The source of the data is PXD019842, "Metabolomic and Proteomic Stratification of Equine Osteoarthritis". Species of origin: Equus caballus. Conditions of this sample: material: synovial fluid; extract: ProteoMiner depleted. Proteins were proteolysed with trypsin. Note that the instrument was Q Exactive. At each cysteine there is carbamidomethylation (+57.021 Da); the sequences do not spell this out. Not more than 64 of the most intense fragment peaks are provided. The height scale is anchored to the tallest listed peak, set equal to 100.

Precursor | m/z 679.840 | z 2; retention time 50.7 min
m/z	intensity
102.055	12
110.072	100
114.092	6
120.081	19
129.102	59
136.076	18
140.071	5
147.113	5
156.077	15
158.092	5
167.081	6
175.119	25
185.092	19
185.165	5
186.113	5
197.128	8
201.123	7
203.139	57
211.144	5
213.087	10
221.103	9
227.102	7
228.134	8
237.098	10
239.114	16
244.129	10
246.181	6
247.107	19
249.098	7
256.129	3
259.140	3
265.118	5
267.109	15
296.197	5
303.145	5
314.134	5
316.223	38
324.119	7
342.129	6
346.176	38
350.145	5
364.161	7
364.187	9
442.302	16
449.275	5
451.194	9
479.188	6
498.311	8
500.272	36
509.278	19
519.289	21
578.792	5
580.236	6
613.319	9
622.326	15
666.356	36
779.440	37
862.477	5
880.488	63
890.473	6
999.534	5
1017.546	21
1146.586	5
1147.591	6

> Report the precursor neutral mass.
Subtract 1.00728 from the m/z and multiply the result by 2: 1357.665 Da.

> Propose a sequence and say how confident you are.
{"DPEHTLFGSVTR": "99%"}

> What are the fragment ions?
175.119 is y1 | 519.289 is y5 | 666.356 is y6 | 779.440 is y7 | 880.488 is y8 | 1017.546 is y9 | 509.278 is y9++ | 1146.586 is y10 | 622.326 is y11++ | 213.087 is b2 | 342.129 is b3 | 479.188 is b4 | 580.236 is b5 | 158.092 is y1-NH3 | 259.140 is y2-NH3 | 862.477 is y8-H2O | 999.534 is y9-H2O | 500.272 is y9-H2O++ | 613.319 is y11-H2O++ | 324.119 is b3-H2O | 185.092 is a2 | 314.134 is a3 | 451.194 is a4 | 201.123 is internal VT | 221.103 is internal HT-H2O | 227.102 is internal PE | 239.114 is internal HT | 244.129 is internal GSV | 249.098 is internal EH-H2O | 267.109 is internal EH | 364.161 is internal PEH | 102.055 is immonium E | 110.072 is immonium H | 120.081 is immonium F | 1147.591 is y10 isotope